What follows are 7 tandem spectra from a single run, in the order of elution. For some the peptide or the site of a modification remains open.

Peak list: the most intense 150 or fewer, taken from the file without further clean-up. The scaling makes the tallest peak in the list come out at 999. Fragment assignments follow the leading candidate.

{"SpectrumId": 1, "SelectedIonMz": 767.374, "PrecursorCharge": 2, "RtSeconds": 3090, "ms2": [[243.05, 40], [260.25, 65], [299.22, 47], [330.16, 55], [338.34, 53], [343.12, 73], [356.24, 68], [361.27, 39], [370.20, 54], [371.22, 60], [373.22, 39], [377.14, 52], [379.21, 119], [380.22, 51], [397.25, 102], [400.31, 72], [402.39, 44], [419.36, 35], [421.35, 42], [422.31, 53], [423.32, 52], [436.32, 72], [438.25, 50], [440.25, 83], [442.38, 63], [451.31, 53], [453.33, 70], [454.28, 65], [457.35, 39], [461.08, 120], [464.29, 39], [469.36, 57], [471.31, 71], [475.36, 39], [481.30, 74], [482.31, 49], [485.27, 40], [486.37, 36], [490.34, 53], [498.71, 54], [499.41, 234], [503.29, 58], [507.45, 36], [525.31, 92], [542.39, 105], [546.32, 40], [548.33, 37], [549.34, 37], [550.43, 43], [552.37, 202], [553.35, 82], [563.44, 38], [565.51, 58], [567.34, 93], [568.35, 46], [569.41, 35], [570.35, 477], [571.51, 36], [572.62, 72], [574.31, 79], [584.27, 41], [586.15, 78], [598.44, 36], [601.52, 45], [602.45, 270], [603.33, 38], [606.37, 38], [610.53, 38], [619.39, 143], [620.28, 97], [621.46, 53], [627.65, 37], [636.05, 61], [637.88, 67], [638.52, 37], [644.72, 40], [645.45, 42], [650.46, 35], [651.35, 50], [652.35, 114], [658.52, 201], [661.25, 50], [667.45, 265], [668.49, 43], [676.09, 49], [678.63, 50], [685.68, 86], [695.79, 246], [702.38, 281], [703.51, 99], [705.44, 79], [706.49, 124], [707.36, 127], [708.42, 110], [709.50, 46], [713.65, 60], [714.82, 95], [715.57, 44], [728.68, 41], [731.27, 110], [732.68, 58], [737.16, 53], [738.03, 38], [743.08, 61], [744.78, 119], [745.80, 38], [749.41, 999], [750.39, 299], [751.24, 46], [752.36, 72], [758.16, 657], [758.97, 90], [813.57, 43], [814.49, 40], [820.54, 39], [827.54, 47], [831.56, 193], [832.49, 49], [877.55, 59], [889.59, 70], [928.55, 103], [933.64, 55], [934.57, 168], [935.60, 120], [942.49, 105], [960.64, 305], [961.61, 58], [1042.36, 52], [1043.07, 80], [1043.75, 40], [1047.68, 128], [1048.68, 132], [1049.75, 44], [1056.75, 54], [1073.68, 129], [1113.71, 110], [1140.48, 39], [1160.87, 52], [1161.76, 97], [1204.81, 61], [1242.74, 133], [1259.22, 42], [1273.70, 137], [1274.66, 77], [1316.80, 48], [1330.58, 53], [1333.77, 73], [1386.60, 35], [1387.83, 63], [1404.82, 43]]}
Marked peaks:
645.45: y5
702.38: y6 +G
831.56: y7 +E
960.64: y8 +E
1073.68: y9 +I
1333.77: y11 +EM
667.45: y11^2
330.16: b3 +AEE
461.08: b4 +M
574.31: b5 +I
889.59: b8 +EEG
1387.83: b12
499.41: y4-18
813.57: y7-18
942.49: y8-18
546.32: a5
758.16: parent-18^2
961.61: y8 M+1
Likeliest peptide: AEEMIEEGKE[Carbamidomethyl]LAK
Match confidence: 40%
Not ruled out: AEEMIEEGK[Carbamidomethyl]ELAK [20%]; AEEMIEEGKELAK[Carbamidomethyl] [10%]; anything else [30%]
Same sequence; the site is what is uncertain.

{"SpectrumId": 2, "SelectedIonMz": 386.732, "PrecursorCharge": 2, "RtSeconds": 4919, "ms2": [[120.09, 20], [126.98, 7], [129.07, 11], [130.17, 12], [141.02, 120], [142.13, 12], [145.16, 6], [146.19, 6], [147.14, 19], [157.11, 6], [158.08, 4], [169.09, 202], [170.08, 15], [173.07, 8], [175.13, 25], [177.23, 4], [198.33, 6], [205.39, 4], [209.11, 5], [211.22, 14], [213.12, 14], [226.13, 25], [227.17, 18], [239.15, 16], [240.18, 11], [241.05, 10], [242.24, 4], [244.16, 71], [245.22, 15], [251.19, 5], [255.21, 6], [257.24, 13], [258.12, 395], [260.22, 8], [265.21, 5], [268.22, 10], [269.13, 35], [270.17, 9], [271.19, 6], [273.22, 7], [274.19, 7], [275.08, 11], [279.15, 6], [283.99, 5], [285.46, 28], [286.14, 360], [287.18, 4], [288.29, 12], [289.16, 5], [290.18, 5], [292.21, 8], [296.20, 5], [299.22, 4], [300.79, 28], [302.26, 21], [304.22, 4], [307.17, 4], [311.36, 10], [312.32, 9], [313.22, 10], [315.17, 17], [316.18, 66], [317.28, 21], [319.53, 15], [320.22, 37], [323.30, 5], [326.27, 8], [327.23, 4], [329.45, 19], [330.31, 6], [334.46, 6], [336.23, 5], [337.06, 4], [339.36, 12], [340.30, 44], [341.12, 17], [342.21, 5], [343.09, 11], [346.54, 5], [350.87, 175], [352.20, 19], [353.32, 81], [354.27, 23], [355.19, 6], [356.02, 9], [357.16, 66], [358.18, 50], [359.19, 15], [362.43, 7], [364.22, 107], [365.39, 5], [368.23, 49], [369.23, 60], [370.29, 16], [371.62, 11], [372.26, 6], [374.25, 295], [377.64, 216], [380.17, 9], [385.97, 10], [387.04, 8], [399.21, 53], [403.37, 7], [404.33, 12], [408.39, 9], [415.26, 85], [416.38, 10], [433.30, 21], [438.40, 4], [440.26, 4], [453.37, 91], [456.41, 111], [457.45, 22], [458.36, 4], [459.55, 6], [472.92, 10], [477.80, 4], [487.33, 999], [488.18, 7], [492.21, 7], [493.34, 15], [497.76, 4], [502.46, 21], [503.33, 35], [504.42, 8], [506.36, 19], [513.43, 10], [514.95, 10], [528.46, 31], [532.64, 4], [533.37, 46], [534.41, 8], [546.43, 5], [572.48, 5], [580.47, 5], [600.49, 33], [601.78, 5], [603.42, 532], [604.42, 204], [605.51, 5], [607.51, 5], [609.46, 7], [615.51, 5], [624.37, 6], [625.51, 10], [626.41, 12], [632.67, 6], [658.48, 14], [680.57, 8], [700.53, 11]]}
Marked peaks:
374.25: y4
487.33: y5 +L
244.16: y5^2
600.49: y6 +L
300.79: y6^2
286.14: b2 +[Carbamidomethyl]-DL
399.21: b3 +L
456.41: b4 +G
357.16: y4-17
269.13: b2-17
258.12: a2
377.64: parent-18^2
457.45: b4 M+1
488.18: y5 M+1
Likeliest peptide: [Carbamidomethyl]-DLLGGLK
Match confidence: 60%
Not ruled out: [Carbamidomethyl]-DLIGGIK [25%]; anything else [15%]
Leucine and isoleucine cannot be told apart here.

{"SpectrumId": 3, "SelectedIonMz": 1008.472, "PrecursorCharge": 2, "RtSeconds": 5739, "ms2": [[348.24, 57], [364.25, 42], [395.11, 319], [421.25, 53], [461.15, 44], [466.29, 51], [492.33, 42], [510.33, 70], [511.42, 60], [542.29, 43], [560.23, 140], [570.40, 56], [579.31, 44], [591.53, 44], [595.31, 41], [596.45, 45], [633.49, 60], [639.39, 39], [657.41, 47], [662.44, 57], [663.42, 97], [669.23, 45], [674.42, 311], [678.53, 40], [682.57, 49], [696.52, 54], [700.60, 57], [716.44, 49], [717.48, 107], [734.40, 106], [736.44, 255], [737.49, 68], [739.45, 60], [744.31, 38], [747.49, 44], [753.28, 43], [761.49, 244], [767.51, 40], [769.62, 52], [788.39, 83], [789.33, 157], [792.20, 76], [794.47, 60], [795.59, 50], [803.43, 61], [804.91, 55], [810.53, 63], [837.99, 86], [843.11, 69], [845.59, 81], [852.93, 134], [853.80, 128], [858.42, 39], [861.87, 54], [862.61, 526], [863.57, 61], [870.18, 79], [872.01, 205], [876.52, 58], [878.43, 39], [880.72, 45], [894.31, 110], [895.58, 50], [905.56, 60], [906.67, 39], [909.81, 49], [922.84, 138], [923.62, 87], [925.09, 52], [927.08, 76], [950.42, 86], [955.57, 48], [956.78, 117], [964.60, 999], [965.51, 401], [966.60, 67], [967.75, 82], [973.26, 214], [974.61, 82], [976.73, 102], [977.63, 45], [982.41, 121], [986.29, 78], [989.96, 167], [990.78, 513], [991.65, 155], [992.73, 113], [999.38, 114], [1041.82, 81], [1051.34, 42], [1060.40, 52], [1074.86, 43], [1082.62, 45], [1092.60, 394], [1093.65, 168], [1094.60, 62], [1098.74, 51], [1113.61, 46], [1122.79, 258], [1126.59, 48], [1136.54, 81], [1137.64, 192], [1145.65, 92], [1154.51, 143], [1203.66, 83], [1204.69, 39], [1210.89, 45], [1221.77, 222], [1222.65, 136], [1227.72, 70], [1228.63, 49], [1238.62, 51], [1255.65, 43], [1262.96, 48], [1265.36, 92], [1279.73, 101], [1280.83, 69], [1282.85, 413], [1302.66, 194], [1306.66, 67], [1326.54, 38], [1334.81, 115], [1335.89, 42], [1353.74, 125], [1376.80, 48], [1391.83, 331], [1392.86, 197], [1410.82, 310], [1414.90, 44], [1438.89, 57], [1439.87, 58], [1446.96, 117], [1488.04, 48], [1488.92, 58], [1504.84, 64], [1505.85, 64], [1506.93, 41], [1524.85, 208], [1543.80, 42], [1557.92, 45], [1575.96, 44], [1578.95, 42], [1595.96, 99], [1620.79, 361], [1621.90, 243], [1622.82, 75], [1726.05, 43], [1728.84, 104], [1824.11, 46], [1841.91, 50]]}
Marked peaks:
674.42: y6
761.49: y7 +S
862.61: y8 +T
1122.79: y10 +LF
1282.85: y11 +C[Carbamidomethyl]
1353.74: y12 +A
1410.82: y13 +G
1524.85: y14 +N
1595.96: y15 +A
872.01: y16^2 +F
421.25: b3 +[Carbamidomethyl]-SEF
492.33: b4 +A
663.42: b6 +NG
734.40: b7 +A
1154.51: b10 +C[Carbamidomethyl]LF
1255.65: b11 +T
1543.80: b14 +SNS
1728.84: b16 +NA
1841.91: b17 +I
657.41: y6-17
845.59: y8-17
1578.95: y15-17
716.44: b7-18
717.48: b7-17
876.52: b8-18
1136.54: b10-18
1137.64: b10-17
1238.62: b11-17
1126.59: a10
999.38: parent-18^2
863.57: y8 M+1
Likeliest peptide: [Carbamidomethyl]-SEFANGAC[Carbamidomethyl]LFTSNSNAIR
Match confidence: 35%
Not ruled out: anything else [65%]

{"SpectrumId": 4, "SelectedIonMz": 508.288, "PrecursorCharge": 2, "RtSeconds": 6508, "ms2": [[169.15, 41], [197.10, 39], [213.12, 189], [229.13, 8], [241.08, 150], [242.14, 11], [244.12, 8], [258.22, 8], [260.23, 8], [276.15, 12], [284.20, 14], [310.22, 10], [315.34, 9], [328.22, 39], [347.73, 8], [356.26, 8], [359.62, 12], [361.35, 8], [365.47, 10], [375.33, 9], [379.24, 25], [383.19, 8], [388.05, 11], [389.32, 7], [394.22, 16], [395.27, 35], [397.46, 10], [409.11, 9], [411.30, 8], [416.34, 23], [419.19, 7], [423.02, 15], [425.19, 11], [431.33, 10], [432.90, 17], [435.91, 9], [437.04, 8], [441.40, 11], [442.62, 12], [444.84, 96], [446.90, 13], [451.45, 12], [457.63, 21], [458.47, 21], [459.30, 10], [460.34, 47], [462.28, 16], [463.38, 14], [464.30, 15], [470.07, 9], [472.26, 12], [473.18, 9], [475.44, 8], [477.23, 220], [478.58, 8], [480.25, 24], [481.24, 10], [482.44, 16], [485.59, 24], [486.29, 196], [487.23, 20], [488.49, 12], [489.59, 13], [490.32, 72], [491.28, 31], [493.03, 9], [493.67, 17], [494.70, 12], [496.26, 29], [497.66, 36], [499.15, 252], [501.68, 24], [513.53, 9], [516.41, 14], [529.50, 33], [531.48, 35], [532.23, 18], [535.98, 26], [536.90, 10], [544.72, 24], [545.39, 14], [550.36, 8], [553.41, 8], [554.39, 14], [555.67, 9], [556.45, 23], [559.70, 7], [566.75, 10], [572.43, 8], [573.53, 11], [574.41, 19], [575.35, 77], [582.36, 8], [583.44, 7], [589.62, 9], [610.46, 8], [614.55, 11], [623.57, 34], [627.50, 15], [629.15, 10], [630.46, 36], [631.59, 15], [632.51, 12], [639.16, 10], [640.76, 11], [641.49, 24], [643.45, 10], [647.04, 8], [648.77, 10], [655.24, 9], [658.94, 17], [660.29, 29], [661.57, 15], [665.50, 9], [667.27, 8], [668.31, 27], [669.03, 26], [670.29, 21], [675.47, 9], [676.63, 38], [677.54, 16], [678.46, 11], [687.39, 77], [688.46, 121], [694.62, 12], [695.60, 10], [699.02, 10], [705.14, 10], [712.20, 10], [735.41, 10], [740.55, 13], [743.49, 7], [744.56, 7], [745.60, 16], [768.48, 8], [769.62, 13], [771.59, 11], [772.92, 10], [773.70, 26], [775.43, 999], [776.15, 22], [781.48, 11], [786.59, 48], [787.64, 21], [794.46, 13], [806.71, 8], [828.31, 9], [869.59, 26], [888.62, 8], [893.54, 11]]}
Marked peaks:
460.34: y4
575.35: y5 +D
688.46: y6 +I
775.43: y7 +S
444.84: y8^2 +L
241.08: b2 +[Delta:H(2)C(2)]-TL
328.22: b3 +S
556.45: b5 +ID
869.59: b8 +AIE
213.12: a2
499.15: parent-18^2
Likeliest peptide: [Delta:H(2)C(2)]-TLSIDAIEK
Match confidence: 80%
Not ruled out: anything else [20%]

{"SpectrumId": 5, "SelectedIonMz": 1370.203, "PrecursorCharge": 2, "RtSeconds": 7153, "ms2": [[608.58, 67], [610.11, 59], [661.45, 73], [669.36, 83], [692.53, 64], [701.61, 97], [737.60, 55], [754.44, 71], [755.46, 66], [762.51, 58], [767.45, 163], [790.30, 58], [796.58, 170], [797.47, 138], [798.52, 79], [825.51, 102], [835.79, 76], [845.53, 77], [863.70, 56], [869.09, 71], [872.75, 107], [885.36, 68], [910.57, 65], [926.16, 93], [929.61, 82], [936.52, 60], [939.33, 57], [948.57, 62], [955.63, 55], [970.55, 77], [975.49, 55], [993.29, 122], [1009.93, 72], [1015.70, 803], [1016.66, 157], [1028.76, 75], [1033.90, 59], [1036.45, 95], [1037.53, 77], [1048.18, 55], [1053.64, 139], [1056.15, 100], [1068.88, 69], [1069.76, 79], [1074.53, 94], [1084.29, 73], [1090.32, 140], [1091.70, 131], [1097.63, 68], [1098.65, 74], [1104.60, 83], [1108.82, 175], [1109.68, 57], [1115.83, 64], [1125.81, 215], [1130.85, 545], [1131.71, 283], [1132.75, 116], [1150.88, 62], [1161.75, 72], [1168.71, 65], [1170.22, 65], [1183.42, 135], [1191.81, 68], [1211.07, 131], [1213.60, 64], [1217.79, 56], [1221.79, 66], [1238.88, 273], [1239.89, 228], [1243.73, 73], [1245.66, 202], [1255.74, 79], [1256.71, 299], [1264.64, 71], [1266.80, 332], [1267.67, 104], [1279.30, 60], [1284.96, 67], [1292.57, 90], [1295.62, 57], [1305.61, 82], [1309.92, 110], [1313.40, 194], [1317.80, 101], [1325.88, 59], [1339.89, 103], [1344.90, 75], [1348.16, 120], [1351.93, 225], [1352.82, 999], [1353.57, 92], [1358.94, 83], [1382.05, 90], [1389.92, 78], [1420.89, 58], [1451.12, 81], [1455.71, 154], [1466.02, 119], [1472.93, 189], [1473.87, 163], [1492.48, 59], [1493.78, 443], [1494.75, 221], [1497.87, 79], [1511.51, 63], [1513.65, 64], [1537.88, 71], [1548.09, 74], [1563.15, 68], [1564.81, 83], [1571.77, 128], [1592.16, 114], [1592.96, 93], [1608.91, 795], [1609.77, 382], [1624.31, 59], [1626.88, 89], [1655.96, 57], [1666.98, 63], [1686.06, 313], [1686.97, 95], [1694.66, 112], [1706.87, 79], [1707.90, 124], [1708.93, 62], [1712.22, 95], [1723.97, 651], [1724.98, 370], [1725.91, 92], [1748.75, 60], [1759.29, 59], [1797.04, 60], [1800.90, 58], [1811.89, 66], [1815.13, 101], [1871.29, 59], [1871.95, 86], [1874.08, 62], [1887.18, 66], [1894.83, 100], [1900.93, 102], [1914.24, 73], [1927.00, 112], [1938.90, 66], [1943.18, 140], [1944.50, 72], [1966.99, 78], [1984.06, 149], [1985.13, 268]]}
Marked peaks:
1015.70: y9
1130.85: y10 +D
1245.66: y11 +D
1358.94: y12 +I
1472.93: y13 +N
1686.06: y15 +NV
1815.13: y16 +E
1943.18: y17 +Q
796.58: b7
1053.64: b9 +QE
1266.80: b11 +NV
1493.78: b13 +NI
1608.91: b14 +D
1723.97: b15 +D
1984.06: b17 +FL
608.58: y6-18
1797.04: y16-18
1706.87: b15-17
1966.99: b17-17
1238.88: a11
1352.82: a12
1016.66: y9 M+1
1131.71: y10 M+1
1267.67: b11 M+1
1473.87: y13 M+1
1494.75: b13 M+1
1609.77: b14 M+1
1686.97: y15 M+1
1724.98: b15 M+1
Likeliest peptide: NIRPVSEQENVNIDDFLETAPIPK as its M+1 isotope
Match confidence: 65%
Not ruled out: NIRPVSEQEN[Deamidated]VNIDDFLETAPIPK [20%]; N[Deamidated]IRPVSEQENVNIDDFLETAPIPK [10%]
A deamidated peptide is hard to tell from a heavier isotope of the unmodified one.
From protein: 3'-5' exoribonuclease YhaM (yhaM, O07521)
Residues: 86-109

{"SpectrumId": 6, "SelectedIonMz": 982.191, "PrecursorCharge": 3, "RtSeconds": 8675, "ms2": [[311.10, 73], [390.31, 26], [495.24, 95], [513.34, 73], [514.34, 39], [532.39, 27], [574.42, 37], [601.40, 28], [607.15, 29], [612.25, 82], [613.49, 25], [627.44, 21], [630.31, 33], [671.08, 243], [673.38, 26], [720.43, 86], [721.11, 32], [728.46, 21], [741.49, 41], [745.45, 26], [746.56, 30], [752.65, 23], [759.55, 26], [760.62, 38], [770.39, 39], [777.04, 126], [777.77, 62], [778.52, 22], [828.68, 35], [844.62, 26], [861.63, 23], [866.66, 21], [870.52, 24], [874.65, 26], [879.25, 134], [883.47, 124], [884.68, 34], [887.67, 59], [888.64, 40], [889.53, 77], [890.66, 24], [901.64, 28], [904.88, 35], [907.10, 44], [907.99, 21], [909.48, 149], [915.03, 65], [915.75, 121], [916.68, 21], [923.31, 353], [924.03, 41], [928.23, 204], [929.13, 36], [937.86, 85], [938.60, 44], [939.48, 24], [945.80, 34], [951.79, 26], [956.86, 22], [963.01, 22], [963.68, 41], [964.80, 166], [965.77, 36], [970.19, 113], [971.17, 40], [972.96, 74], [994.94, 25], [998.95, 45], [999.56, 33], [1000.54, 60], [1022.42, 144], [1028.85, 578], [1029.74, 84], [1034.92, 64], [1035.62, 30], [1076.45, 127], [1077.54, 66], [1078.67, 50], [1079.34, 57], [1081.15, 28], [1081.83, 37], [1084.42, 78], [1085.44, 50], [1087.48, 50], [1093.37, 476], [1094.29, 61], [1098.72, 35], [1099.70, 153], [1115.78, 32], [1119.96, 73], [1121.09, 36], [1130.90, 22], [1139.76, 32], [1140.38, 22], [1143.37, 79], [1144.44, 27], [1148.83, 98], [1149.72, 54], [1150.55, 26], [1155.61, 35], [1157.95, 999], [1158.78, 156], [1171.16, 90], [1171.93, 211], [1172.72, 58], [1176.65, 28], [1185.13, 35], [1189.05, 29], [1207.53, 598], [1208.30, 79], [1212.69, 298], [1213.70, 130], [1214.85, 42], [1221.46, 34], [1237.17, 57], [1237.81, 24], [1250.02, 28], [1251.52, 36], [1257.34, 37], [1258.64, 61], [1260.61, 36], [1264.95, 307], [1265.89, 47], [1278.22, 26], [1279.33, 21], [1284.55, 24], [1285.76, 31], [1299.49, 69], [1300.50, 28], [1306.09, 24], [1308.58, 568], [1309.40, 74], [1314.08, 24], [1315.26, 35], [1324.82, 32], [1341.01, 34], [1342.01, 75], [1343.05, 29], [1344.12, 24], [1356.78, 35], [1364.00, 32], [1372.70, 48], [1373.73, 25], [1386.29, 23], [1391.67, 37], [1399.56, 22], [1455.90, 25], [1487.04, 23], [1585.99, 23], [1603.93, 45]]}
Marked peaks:
390.31: y4
574.42: y6 +AI
673.38: y7 +V
889.53: y9 +ES
1022.42: y20^2
1207.53: y23^2 +EEI
901.64: b7
1000.54: b8 +V
883.47: b7-18
923.31: y18^2 or b16^2
1099.70: y11 or b9
890.66: y9 M+1
Likeliest peptide: EWLTEEIVVPVHVAQNPLESVAIGTGR as its M+1 isotope
Match confidence: 75%
Not ruled out: EWLTEEIVVPVHVAQN[Deamidated]PLESVAIGTGR [15%]; EWLTEEIVVPVHVAQ[Deamidated]NPLESVAIGTGR [10%]
A deamidated peptide is hard to tell from a heavier isotope of the unmodified one.
From protein: Cell shape-determining protein MreBH (mreBH, P39763)
Residues: 296-322

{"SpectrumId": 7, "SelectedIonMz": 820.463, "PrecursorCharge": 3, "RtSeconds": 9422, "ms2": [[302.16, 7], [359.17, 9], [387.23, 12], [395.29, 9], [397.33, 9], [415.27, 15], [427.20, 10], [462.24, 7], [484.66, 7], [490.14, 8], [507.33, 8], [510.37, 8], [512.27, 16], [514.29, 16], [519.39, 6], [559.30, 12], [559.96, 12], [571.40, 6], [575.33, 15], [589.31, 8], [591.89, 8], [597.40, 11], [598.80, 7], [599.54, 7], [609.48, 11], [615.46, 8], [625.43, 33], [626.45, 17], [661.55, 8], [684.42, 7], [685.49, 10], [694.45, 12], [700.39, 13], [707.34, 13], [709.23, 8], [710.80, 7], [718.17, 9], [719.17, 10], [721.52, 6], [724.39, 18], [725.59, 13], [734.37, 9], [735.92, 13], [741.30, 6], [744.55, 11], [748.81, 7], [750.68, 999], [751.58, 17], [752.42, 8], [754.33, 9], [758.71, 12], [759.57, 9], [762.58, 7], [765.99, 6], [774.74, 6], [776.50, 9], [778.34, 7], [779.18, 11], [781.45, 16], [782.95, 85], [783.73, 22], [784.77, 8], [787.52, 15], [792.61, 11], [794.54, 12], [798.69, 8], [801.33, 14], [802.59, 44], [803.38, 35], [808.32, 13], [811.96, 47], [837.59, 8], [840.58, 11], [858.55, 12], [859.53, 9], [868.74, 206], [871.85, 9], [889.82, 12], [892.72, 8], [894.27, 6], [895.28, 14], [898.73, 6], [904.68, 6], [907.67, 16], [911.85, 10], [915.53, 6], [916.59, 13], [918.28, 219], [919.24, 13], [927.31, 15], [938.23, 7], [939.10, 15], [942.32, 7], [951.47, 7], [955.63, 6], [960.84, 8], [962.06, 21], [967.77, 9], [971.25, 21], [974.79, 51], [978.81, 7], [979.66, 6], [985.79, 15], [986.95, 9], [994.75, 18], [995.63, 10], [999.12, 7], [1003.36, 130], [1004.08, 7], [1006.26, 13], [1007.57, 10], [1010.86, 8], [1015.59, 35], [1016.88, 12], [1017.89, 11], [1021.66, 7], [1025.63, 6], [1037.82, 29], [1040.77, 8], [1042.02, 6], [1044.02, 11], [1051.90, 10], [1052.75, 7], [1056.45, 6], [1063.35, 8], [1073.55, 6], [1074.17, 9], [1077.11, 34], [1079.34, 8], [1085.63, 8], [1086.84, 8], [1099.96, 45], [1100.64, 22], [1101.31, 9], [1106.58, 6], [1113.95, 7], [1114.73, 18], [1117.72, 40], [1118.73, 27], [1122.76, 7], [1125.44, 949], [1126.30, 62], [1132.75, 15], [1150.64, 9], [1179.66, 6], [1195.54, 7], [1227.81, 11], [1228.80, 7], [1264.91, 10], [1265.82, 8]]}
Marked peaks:
1117.72: y9
782.95: y13^2
868.74: y15^2 +GL
918.28: y16^2 +V
974.79: y17^2 +I
1003.36: y18^2 +G
1125.44: y20^2 +PF
750.68: y20^3
625.43: b6
1100.64: y9-17
626.45: b6 M+1
1118.73: y9 M+1
Likeliest peptide: [Delta:H(2)C(2)]-LAPFGIVGLETAFPLLYTHFVK
Match confidence: 85%
Not ruled out: anything else [15%]
From protein: Dihydroorotase (pyrC, P25995)
Residues: 319-340
Order not shown by the fragments: L1-A2, P3-F4, G8-L9, E10-F13, P14-K22

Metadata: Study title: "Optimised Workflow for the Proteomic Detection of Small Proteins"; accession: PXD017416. The sample derives from Bacillus subtilis subsp. subtilis str. 168. The sample: strain: 168 trp+; material: cells; extract: trypsin digest; method: LTQ Orbitrap Elite, CID. enzyme=trypsin. Fragment ions were generated by CID. Low-resolution MS/MS; allow 0.5 m/z on fragment masses.